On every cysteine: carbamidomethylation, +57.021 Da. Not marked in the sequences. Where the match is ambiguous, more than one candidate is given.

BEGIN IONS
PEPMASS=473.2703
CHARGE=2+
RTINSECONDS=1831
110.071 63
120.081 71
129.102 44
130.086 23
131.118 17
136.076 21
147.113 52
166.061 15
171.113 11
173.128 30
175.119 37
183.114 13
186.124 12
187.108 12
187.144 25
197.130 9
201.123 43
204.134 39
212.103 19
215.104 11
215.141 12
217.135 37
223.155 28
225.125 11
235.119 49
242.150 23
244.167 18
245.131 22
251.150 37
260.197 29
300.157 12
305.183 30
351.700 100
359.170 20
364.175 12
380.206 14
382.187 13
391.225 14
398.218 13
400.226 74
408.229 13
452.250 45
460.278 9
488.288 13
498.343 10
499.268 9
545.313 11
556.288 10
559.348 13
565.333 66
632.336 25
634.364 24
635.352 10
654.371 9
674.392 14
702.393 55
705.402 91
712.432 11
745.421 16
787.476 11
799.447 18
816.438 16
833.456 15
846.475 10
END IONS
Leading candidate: VTLSGPPFK, probability 99%
PTMs: none
Mass error: -7.5 ppm
Share of listed intensity explained: 24%
Bonds covered: 6 of 8
From protein: Ferric-chelate reductase 1 (FRRS1, A2VE04)
Protein positions: 66-74
Organism: Bos taurus
Measured neutral mass: 944.526 Da
Marked peaks: F immonium 120.081, y1-H2O 129.102, y1-NH3 130.086, y1 147.113, a2 173.128, b2-H2O 183.114, b2 201.123, y4 488.288, y5 545.313, y6 632.336, b7-H2O 634.364, y7 745.421, b8 799.447, y8 846.475

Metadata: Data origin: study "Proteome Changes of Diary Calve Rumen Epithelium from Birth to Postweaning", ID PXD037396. The specimen is from Bos taurus. The sample: strain: Holstein; material: rumen epithelium. Cleaved with trypsin. Mass spectrometer Q Exactive HF, fragmentation HCD.